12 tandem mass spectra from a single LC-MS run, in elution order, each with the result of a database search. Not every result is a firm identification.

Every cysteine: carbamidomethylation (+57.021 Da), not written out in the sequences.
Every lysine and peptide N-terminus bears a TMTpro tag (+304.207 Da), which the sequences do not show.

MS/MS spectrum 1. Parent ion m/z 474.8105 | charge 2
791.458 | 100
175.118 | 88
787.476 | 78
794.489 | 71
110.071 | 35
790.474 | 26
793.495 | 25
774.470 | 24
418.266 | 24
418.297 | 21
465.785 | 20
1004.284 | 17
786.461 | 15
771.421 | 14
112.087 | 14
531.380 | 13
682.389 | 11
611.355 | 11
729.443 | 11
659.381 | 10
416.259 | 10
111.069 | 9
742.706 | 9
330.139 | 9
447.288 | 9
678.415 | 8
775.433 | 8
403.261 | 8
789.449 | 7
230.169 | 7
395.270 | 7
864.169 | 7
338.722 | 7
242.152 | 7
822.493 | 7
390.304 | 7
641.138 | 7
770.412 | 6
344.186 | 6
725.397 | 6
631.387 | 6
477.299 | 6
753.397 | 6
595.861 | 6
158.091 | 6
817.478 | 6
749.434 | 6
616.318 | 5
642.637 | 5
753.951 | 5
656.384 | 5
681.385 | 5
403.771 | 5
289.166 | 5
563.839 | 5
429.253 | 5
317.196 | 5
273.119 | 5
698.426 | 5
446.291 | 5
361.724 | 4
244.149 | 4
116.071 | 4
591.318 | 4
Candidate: not identified
Observed mass: 947.606 Da

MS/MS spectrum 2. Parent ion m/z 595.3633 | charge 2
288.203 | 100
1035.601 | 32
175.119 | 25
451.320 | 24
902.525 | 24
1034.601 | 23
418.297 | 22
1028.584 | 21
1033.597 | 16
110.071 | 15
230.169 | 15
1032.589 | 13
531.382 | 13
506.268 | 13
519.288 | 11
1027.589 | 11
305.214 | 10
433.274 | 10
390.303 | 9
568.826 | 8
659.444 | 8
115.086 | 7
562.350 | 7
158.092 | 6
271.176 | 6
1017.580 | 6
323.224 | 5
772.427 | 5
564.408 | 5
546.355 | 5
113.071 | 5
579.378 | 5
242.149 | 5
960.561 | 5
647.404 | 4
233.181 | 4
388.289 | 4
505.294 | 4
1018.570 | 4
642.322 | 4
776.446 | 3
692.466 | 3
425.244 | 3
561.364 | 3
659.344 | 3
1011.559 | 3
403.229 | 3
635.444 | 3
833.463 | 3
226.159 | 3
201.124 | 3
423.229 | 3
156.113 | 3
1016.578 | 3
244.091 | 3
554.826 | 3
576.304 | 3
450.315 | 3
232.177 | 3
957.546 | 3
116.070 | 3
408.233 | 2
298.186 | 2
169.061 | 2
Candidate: ILQQDIR - very likely
Mods: only the fixed ones | Precursor mass error: -2.6 ppm | Share of listed intensity explained: 41% | Bonds covered: 6 of 6 | Organism: Homo sapiens | Observed mass: 1188.712 Da
Fragment ions: 175.119 = y1+, 288.203 = y2+, 403.229 = y3+, 659.344 = y5+, 772.427 = y6+, 418.297 = b1+, 531.382 = b2+, 659.444 = b3+, 902.525 = b5+, 158.092 = y1-NH3+, 271.176 = y2-NH3+, 642.322 = y5-NH3+, 390.303 = a1+, 305.214 = whole tag

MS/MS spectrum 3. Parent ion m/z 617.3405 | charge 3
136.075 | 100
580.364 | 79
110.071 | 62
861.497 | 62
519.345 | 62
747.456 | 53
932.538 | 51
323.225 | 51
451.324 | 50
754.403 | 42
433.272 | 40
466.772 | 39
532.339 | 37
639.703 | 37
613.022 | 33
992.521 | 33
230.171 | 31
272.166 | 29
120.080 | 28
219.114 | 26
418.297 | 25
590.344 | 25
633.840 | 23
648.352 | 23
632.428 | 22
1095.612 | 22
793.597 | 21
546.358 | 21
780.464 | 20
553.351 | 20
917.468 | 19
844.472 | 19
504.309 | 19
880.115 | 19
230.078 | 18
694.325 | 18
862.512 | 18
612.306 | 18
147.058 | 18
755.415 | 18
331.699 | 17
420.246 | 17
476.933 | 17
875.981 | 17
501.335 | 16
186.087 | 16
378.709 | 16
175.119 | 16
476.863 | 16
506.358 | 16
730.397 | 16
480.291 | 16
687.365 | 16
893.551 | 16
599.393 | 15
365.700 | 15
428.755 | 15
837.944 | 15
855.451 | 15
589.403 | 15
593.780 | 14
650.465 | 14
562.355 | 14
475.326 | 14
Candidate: none found
Observed mass: 1849.000 Da

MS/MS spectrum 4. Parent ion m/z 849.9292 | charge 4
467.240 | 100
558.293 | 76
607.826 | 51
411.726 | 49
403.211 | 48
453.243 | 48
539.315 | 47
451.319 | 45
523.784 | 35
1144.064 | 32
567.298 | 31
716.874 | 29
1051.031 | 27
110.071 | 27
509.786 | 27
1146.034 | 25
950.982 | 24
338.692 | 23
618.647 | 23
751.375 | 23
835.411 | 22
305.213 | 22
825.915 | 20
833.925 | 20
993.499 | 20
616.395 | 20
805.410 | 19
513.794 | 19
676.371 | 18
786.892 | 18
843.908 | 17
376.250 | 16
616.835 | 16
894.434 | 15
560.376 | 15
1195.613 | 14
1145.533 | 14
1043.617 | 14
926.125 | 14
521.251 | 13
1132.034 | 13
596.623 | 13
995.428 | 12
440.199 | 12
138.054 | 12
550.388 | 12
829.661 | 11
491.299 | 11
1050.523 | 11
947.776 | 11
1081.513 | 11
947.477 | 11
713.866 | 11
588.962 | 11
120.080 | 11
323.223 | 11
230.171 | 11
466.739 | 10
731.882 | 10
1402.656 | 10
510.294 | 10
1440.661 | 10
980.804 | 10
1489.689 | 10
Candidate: no peptide assigned
Observed mass: 3395.688 Da

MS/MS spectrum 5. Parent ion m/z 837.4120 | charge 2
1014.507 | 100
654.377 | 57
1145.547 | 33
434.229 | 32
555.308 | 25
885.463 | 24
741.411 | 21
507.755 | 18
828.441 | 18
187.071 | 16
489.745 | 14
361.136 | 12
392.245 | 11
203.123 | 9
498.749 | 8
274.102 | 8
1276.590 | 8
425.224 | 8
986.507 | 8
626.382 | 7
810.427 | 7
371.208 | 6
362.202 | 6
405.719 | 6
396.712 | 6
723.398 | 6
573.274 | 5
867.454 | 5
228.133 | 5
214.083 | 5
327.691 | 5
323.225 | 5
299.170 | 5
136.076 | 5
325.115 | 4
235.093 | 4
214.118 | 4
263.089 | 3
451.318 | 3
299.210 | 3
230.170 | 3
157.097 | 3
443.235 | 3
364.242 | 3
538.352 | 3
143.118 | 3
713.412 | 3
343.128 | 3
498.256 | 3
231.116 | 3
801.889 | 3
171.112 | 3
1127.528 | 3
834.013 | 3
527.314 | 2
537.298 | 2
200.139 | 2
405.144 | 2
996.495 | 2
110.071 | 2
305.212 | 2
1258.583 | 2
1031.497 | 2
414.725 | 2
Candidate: unidentified
Observed mass: 1672.809 Da

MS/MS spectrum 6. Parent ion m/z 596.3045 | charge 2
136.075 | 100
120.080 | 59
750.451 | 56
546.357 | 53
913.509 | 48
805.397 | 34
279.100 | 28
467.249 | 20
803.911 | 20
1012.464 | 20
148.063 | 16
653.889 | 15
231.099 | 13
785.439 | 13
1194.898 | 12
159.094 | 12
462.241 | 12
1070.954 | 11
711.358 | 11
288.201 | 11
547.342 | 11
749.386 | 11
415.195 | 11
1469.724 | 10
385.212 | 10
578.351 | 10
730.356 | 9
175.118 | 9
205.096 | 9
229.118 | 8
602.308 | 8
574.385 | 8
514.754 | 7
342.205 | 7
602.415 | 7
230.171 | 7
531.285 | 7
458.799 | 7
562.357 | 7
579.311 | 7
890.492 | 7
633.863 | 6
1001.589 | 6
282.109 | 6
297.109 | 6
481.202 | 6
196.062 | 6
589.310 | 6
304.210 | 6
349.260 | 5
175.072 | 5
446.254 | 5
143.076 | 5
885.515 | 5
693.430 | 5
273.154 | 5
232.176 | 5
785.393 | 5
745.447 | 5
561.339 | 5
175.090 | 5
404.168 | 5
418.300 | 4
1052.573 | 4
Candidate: no peptide assigned
Observed mass: 1190.594 Da

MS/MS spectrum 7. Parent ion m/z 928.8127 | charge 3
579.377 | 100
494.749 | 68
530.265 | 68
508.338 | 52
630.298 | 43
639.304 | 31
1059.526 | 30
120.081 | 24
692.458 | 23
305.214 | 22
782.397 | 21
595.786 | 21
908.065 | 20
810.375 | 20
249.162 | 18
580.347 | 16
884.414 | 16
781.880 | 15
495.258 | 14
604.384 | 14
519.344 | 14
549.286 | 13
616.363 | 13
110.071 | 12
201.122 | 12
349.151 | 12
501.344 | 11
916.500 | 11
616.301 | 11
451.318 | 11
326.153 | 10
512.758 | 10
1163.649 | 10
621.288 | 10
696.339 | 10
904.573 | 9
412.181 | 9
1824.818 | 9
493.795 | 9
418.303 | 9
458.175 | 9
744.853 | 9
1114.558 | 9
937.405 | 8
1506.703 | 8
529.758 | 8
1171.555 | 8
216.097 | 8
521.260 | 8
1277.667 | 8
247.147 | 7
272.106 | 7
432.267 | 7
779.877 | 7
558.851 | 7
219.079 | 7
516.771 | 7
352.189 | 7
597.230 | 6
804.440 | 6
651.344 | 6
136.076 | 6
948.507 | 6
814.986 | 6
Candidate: unknown
Observed mass: 2783.416 Da

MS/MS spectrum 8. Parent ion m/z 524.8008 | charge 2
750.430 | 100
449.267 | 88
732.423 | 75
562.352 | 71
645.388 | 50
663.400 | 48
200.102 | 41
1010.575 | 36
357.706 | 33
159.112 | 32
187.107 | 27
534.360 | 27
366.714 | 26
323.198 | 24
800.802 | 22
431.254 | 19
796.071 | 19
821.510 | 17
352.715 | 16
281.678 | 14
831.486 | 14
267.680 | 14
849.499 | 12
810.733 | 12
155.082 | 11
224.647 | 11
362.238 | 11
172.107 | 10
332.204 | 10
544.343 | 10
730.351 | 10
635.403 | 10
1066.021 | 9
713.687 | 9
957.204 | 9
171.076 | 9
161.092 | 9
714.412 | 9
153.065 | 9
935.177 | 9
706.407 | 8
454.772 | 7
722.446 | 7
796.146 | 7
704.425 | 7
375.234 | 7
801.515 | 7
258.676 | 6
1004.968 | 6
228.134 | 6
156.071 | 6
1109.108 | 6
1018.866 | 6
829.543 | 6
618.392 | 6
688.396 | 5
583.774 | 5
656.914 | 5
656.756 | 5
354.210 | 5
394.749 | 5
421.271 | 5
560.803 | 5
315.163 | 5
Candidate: unidentified
Observed mass: 1047.587 Da

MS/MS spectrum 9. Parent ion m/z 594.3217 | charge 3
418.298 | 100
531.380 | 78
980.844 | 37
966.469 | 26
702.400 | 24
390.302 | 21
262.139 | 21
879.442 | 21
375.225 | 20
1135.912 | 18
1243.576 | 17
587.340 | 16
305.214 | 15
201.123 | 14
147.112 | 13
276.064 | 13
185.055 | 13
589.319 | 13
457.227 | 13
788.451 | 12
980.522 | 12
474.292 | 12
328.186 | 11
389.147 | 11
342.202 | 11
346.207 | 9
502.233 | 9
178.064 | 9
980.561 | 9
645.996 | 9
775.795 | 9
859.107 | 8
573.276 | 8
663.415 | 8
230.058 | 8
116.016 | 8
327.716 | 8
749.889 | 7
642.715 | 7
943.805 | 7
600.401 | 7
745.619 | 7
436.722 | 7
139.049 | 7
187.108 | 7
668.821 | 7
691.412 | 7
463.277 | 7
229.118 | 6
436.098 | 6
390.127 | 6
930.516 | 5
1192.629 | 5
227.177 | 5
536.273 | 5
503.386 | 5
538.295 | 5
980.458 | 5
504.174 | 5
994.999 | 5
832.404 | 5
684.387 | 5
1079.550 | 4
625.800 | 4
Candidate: no peptide assigned
Observed mass: 1779.943 Da

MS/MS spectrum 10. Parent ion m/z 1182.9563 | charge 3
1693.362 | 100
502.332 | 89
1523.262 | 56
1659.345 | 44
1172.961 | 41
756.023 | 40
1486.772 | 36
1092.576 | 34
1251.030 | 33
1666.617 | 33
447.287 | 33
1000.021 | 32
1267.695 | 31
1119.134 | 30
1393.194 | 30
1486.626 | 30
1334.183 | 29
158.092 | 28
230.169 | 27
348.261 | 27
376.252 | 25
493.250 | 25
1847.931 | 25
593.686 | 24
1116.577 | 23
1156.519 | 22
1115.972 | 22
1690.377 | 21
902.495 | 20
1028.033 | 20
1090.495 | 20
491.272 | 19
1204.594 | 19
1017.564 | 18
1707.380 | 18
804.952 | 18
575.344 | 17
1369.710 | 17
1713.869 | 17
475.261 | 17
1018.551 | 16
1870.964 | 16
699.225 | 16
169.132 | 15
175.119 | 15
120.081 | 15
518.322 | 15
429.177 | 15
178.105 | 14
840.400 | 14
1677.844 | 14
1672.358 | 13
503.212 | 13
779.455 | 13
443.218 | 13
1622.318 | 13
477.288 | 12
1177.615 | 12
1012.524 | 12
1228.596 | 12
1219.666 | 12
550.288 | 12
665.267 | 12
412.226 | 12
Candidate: unidentified
Observed mass: 3545.847 Da

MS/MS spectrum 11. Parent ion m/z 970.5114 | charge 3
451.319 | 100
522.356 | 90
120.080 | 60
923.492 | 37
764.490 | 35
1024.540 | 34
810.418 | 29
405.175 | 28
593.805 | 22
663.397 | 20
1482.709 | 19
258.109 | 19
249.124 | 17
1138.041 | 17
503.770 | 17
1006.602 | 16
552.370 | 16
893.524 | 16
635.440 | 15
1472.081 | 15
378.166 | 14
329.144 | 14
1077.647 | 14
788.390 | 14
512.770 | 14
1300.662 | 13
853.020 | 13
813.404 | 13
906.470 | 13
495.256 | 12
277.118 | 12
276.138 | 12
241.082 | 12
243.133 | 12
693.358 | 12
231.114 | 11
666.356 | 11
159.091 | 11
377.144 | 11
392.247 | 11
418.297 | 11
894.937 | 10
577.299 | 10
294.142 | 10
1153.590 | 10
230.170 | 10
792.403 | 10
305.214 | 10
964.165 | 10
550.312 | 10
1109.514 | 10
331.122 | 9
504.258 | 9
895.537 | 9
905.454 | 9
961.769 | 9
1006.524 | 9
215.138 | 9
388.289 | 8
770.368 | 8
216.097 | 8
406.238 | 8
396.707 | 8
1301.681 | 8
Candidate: unassigned
Observed mass: 2908.512 Da

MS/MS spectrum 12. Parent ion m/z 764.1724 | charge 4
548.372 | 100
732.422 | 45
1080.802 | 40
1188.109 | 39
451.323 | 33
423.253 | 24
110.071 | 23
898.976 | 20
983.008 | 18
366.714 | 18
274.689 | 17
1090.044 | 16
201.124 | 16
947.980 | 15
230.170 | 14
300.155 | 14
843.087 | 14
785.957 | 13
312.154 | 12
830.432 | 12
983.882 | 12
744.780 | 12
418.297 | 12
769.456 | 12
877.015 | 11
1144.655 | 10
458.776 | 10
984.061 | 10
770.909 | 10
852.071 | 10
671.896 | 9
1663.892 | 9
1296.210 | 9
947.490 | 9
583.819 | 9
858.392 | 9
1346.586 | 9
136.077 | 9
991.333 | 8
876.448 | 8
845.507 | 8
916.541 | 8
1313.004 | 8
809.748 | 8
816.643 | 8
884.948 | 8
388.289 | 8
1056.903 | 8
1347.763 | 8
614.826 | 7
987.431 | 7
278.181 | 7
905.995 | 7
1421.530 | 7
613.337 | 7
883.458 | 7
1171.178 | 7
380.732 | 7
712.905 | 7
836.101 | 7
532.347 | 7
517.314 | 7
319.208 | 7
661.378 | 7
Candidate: unknown
Observed mass: 3052.660 Da

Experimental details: The origin of the sample is Homo sapiens. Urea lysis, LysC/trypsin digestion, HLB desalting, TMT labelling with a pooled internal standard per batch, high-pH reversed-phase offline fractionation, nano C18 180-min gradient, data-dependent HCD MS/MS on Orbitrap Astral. Recorded for this sample: run type: fraction series; material: spinal cord tissue; extract: high-pH reversed-phase peptide fraction; fraction: 86. Digestion: trypsin. Spectra were acquired by HCD fragmentation; the instrument was Orbitrap Astral.